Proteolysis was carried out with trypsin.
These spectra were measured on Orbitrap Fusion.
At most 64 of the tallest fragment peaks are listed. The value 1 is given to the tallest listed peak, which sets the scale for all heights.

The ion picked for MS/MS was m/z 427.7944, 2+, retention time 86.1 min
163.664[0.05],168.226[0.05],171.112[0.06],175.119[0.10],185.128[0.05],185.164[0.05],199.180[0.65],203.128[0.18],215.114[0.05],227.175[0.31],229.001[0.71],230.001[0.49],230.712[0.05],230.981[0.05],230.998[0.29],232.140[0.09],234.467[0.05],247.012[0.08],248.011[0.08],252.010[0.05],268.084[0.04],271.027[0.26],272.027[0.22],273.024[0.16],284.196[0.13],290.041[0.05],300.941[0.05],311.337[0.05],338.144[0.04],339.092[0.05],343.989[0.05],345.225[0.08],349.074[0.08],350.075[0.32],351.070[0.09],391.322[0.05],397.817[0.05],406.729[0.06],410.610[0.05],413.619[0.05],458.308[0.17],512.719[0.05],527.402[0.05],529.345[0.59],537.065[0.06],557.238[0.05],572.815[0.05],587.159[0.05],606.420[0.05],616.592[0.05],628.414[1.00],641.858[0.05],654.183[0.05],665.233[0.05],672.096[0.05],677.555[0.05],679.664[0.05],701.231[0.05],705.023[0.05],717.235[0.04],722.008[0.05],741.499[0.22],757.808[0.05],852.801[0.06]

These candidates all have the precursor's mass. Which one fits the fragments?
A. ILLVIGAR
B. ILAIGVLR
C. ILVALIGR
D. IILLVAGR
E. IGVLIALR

Answer: C
b and y ions with a match: 4 for A, 4 for B, 8 for C, 5 for D and 3 for E.

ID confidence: 98%
Explained peaks: 628.41: y(6); 199.18: a(2); 529.35: y(5); 227.18: b(2); 741.50: y(7); 458.31: y(4); 284.20: int(LVA); 175.12: y(1); 232.14: y(2); 345.23: y(3); 215.11: y(2)-NH3